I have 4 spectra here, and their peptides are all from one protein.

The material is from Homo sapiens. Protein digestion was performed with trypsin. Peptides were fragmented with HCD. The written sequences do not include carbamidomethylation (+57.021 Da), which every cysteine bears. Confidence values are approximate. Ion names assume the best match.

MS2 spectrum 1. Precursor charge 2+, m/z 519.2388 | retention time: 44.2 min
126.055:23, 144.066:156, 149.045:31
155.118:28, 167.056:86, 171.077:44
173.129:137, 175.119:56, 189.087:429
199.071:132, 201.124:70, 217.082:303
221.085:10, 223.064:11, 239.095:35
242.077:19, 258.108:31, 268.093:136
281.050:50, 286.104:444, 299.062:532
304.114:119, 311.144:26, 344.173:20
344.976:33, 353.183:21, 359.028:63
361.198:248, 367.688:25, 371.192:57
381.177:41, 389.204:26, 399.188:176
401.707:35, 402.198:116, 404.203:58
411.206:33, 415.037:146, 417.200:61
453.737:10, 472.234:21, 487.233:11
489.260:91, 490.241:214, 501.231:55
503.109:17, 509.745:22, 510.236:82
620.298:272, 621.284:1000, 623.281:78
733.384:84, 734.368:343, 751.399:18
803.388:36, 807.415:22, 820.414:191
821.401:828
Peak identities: 175.12 (y1) | 361.20 (y2) | 490.24 (y3) | 621.28 (y4) | 311.14 (y4 2+) | 734.37 (y5) | 367.69 (y5 2+) | 821.40 (y6) | 411.21 (y6 2+) | 217.08 (b2) | 304.11 (b3) | 417.20 (b4) | 344.17 (y2-NH3) | 472.23 (y3-H2O) | 803.39 (y6-H2O) | 402.20 (y6-H2O 2+) | 199.07 (b2-H2O) | 286.10 (b3-H2O) | 399.19 (b4-H2O) | 189.09 (a2) | 389.20 (a4) | 510.24 (precursor-H2O 2+) | 173.13 (int SI-CO) | 201.12 (int SI)
Peptide matches:
  DTSIMQ[Deamidated]WR 0.99

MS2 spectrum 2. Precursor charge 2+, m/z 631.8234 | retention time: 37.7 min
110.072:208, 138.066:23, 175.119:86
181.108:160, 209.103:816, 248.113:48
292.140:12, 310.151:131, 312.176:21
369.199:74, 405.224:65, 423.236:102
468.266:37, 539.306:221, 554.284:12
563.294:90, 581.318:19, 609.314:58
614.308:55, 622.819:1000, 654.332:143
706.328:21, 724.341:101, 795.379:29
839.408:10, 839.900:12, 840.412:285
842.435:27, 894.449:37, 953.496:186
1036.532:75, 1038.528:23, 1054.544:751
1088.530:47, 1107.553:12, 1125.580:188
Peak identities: 175.12 (y1) | 312.18 (y2) | 369.20 (y3) | 468.27 (y4) | 539.31 (y5) | 654.33 (y6) | 840.41 (y7) | 953.50 (y8) | 1054.54 (y9) | 1125.58 (y10) | 563.29 (y10 2+) | 209.10 (b2) | 310.15 (b3) | 423.24 (b4) | 609.31 (b5) | 724.34 (b6) | 795.38 (b7) | 894.45 (b8) | 1088.53 (b10) | 1036.53 (y9-H2O) | 554.28 (y10-H2O 2+) | 292.14 (b3-H2O) | 405.22 (b4-H2O) | 706.33 (b6-H2O) | 181.11 (a2) | 581.32 (a5) | 622.82 (precursor-H2O 2+) | 110.07 (imm. H)
Peptide matches:
  HATLWDAVGHR 0.99

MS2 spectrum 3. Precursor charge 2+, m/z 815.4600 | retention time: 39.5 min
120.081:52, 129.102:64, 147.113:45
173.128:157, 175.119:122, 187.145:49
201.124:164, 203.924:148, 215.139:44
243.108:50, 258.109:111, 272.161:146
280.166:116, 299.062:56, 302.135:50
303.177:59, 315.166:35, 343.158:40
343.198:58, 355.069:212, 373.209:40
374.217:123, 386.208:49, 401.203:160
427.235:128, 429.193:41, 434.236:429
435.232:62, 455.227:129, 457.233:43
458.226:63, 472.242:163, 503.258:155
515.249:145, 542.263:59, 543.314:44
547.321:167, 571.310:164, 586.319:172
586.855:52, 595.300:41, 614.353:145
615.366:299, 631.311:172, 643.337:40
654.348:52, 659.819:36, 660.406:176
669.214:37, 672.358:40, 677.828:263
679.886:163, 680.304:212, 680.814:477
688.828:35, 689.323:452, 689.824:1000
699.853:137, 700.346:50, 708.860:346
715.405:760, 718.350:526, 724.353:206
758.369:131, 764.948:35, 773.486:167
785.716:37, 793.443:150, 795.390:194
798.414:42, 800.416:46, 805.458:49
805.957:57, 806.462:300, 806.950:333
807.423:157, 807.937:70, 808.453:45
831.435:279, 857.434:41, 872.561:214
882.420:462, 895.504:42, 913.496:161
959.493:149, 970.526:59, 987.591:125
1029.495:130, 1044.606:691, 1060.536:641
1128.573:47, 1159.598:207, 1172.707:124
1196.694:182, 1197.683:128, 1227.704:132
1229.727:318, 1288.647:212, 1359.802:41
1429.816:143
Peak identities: 175.12 (y1) | 434.24 (y4) | 547.32 (y5) | 660.41 (y6) | 773.49 (y7) | 872.56 (y8) | 987.59 (y9) | 1044.61 (y10) | 1172.71 (y11) | 586.86 (y11 2+) | 1229.73 (y12) | 615.37 (y12 2+) | 679.89 (y13 2+) | 1429.82 (y14) | 715.41 (y14 2+) | 764.95 (y15 2+) | 201.12 (b2) | 272.16 (b3) | 401.20 (b4) | 458.23 (b5) | 586.32 (b6) | 643.34 (b7) | 758.37 (b8) | 857.43 (b9) | 970.53 (b10) | 1196.69 (b12) | 173.13 (a2) | 373.21 (a4) | 806.46 (precursor-H2O 2+) | 806.95 (precursor-NH3 2+) | 258.11 (int AEG) | 315.17 (int EGK)
Peptide matches:
  TVAEGKGDVILIGTTR 0.99

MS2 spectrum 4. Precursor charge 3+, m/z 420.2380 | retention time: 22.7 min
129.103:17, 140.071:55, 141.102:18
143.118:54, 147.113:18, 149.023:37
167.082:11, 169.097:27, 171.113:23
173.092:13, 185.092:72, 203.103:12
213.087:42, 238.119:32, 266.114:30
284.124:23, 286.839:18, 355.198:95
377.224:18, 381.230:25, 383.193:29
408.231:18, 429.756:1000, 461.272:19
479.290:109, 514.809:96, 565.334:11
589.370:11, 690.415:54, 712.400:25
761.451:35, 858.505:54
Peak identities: 147.11 (y1) | 461.27 (y4) | 589.37 (y5) | 690.42 (y6) | 761.45 (y7) | 381.23 (y7 2+) | 858.51 (y8) | 429.76 (y8 2+) | 479.29 (y9 2+) | 514.81 (y10 2+) | 565.33 (y11 2+) | 377.22 (y11 3+) | 129.10 (y1-H2O) | 213.09 (b2-H2O) | 284.12 (b3-H2O) | 383.19 (b4-H2O) | 203.10 (a2) | 141.10 (int PA-CO) | 143.12 (int AV-CO) | 169.10 (int PA) | 171.11 (int AV) | 173.09 (int TA)
Peptide matches:
  ETAVPATKSNIK 0.99

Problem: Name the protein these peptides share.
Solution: Echinoderm microtubule-associated protein-like 1 (EML1, O00423).

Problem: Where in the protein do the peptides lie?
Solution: ETAVPATKSNIK (120-131), TVAEGKGDVILIGTTR (508-523), HATLWDAVGHR (566-576), DTSIMQWR (806-813).

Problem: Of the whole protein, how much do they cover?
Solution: Covered: 47 of 815 residues = 6%.